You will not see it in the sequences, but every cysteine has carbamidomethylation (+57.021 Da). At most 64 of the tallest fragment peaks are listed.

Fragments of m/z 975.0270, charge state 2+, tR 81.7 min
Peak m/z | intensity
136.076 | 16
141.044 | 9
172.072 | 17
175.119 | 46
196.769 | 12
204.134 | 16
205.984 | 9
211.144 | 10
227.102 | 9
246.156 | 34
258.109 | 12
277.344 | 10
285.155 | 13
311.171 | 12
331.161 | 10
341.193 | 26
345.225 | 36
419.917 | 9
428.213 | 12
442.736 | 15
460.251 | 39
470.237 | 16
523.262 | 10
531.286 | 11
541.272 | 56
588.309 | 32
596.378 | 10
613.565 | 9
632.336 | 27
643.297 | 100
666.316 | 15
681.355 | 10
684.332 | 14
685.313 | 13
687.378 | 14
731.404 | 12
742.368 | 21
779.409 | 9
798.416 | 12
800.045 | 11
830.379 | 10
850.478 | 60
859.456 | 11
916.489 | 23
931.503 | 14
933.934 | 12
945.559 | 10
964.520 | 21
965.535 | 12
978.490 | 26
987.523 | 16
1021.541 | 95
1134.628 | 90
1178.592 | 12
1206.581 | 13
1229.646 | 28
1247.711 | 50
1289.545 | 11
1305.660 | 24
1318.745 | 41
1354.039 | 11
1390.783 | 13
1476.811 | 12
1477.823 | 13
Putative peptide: GNLSTSAAILGNPLVAEHGK
Est. probability: 0.99
Alternative assignments: none found
PTMs: none; Elemental formula: C84H141N25O28; Theoretical neutral mass: 1948.0378 Da; Precursor error: +0.9 ppm; Intensity explained: 42%; Bonds covered: 13 of 19; Organism: Dicentrarchus labrax; Precursor neutral mass: 1948.039 Da; Order not fixed by the main ion series: G1-N2, S4-T5, S6-A7, P13-V15, G19-K20
Fragment assignments:
  204.13 y2
  341.19 y3
  470.24 y4
  541.27 y5
  850.48 y8
  964.52 y9
  1021.54 y10
  1134.63 y11
  1247.71 y12
  1318.75 y13
  1476.81 y15
  172.07 b2
  285.16 b3
  523.26 y5-18
  684.33 b8-18
  685.31 b8-17
  211.14 int PL
  331.16 int TSAA
  1477.82 y15 isotope

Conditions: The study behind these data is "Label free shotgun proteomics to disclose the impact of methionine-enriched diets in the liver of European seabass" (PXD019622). Biological source: Dicentrarchus labrax. The peptides result from digestion with trypsin. The instrument was Q Exactive.